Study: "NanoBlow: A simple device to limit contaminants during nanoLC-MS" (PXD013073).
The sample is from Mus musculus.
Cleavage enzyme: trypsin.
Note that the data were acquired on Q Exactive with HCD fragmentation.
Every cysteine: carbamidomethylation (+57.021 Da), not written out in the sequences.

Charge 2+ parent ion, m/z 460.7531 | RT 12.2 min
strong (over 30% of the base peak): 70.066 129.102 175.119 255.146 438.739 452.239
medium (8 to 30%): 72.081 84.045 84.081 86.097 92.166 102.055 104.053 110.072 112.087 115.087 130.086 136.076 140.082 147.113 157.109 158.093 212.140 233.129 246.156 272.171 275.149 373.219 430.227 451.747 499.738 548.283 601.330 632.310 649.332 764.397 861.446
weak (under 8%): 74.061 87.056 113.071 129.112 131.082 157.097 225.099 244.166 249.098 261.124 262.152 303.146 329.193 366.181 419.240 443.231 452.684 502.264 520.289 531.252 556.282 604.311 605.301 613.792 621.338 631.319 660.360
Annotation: 175.119 (y1 +R), 272.171 (y2 +P), 373.219 (y3 +T), 502.264 (y4 +E), 601.330 (y5 +V), 764.397 (y6 +Y), 419.240 (b3 +RYV), 548.283 (b4 +E), 649.332 (b5 +T), 157.109 (y1-H2O), 158.093 (y1-NH3), 255.146 (y2-NH3), 303.146 (b2-NH3), 531.252 (b4-NH3), 631.319 (b5-H2O), 632.310 (b5-NH3), 129.112 (a1), 520.289 (a4), 621.338 (a5), 451.747 (precursor-H2O(2+)), 452.239 (precursor-NH3(2+)), 70.066 (P immonium), 72.081 (V immonium), 74.061 (T immonium), 84.045 (E-H2O immonium), 102.055 (E immonium), 112.087 (R-NH3 immonium), 136.076 (Y immonium)
Sequences that fit: {"RYVETPR": 0.99}
Chemical formula: C40H65N13O12
Calculated mass: 919.4876 Da
Explained intensity: 54%
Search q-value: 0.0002
Species: Mus musculus
Neutral mass: 919.492 Da